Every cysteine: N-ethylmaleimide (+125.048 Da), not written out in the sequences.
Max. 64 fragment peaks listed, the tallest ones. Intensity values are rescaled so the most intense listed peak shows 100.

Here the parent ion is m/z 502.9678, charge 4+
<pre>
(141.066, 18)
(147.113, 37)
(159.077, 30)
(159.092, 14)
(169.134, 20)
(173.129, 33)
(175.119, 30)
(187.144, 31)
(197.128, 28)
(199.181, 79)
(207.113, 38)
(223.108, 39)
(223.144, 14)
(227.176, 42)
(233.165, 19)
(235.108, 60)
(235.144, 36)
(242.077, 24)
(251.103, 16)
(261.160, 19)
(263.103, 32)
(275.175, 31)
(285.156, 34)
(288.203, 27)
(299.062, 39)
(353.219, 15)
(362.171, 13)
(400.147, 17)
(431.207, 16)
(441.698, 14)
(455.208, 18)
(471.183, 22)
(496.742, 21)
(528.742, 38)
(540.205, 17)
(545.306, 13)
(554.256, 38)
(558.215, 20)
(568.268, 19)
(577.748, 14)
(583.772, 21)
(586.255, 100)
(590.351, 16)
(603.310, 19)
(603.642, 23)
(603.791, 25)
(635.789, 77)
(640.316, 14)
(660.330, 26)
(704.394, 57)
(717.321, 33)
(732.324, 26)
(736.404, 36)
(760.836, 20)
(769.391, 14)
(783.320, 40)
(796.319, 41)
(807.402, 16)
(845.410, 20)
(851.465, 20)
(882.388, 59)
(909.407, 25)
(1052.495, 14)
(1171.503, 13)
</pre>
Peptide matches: {"GTDGSASYVDFLCHM[Oxidation]HK": "very high"}
Modified residues: oxidation on M15
Elemental formula: C86H125N23O29S2
Precursor mass error: -1.7 ppm
Intensity explained: 37%
Cleavages seen: 11 of 16
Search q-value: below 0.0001
Protein match: Secretory 24CD, isoform C (Sec24CD, M9PC99)
Organism: Drosophila melanogaster
Precursor neutral mass: 2007.842 Da
Residues the ladder does not order: G1-T2, D3-A6, M15-H16
Ion assignments: 586.255 -> y8++; 635.789 -> y9++; 796.319 -> y5; 528.742 -> y7++; 554.256 -> y8-CH4SO++; 147.113 -> y1; 717.321 -> y10++; 159.077 -> b2; 732.324 -> y5-CH4SO; 603.791 -> y9-CH4SO++; 909.407 -> y6; 471.183 -> b6-H2O; 496.742 -> y7-CH4SO++; 760.836 -> y11++; 845.410 -> y6-CH4SO; 558.215 -> b7-H2O; 568.268 -> y4; 455.208 -> y6++; 141.066 -> b2-H2O; 400.147 -> b5-H2O; 431.207 -> y3; 362.171 -> VDF internal; 1171.503 -> y8

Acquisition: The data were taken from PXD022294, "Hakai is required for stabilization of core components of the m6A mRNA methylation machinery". Biological source: Drosophila melanogaster. Experimental condition: strain: S2R+; material: cells; genotype: control knockdown (lacZ dsRNA). Cleavage enzyme: trypsin. Mass spectrometer Q Exactive Plus, fragmentation HCD.